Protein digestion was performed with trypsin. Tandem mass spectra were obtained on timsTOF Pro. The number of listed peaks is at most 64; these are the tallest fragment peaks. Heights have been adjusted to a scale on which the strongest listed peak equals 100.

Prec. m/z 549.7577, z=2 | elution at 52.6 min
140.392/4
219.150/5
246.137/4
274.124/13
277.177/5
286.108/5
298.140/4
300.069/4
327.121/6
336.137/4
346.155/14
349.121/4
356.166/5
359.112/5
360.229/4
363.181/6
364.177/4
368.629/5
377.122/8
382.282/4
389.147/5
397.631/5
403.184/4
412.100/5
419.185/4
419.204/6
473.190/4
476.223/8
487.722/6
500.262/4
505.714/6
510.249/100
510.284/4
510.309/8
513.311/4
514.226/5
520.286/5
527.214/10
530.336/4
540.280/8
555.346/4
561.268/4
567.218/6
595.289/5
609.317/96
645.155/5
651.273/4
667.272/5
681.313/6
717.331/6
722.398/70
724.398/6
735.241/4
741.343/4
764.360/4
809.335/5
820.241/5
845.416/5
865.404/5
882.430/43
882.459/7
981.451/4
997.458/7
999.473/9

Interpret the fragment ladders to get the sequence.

Precursor m/z 549.7577, charge 2+, neutral mass 1097.501 Da.

From the C-terminus, the y series, with water plus one proton (19.018) as its origin:
y(n) 363.181: +344.163 = a gap, not read here
y(n) 510.249: +147.068 = F
y(n) 609.317: +99.068 = V
y(n) 722.398: +113.081 = L/I
y(n) 882.430: +160.032 = C(+57.02)
y(n) 997.458: +115.028 = D
MH+ exceeds the last y ion by 101.05, corresponding to T

The steps fix TDC[+57.0215]LVF[344.163], where a mass stands for residues that they leave open. Read L as L or I.

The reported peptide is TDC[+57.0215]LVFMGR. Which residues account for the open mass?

MGR accounts for the 344.163 gap (calc. 344.163).
The whole peptide comes to 1097.500 Da, against 1097.501 measured.

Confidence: 99%
Interpreted peaks: int C[+57.0215]L = 274.124; int FMG = 336.137; y3-NH3 = 346.155; a3 = 349.121; int LVF = 360.229; y3 = 363.181; int DC[+57.0215]L = 389.147; y4 = 510.249; y5 = 609.317; y6 = 722.398; y7-NH3 = 865.404; y7 = 882.430; y8 = 997.458